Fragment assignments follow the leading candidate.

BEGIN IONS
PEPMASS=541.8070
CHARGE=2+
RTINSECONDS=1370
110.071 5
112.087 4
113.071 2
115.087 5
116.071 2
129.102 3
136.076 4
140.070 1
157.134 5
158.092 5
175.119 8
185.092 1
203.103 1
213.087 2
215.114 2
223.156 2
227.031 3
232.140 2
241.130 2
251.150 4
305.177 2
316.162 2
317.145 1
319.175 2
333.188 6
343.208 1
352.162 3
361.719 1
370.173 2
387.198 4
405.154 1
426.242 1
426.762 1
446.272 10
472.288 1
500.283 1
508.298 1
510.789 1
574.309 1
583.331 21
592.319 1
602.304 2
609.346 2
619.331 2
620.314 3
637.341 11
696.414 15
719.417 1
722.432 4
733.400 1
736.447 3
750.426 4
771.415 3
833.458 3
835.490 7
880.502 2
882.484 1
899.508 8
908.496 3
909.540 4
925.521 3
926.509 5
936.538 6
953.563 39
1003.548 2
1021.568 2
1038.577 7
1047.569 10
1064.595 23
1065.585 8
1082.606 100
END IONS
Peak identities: 175.119 = y1 +R, 232.140 = y2 +G, 333.188 = y3 +T, 446.272 = y4 +I, 583.331 = y5 +H, 696.414 = y6 +L, 426.762 = y7 2+ +R, 953.563 = y8 +T, 387.198 = b3 +ETR, 500.283 = b4 +L, 637.341 = b5 +H, 319.175 = b5 2+, 750.426 = b6 +I, 426.242 = b7 2+ +T, 908.496 = b8 +G, 158.092 = y1-NH3, 215.114 = y2-NH3, 316.162 = y3-NH3, 835.490 = y7-NH3, 936.538 = y8-NH3, 213.087 = b2-H2O, 370.173 = b3-NH3, 619.331 = b5-H2O, 620.314 = b5-NH3, 733.400 = b6-NH3, 833.458 = b7-H2O, 203.103 = a2, 472.288 = a4, 609.346 = a5, 722.432 = a6, 880.502 = a8, 1082.606 = parent, 223.156 = internal LH-CO, 251.150 = internal LH, 508.298 = internal TRLH, 110.071 = H immonium, 112.087 = R-NH3 immonium
Match: ETRLHITGR (99%)
PTMs: none; Elemental formula: C45H79N17O14; Theoretical neutral mass: 1081.5992 Da; Cleavages seen: 8 of 8; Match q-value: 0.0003; Protein's organism: Homo sapiens; Precursor neutral mass: 1081.599 Da; Order not fixed by the main ion series: none

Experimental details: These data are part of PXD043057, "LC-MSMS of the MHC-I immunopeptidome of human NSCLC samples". The origin of the sample is Homo sapiens. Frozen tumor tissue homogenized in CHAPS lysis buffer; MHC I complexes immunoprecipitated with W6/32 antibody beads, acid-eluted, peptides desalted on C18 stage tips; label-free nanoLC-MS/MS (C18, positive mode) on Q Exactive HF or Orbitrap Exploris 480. Sample conditions: material: lung tumor tissue; clinical group: non-small cell lung carcinoma; extract: MHC class I immunoprecipitation (W6/32), eluted peptides. Which protease was used? None; the peptides were measured undigested.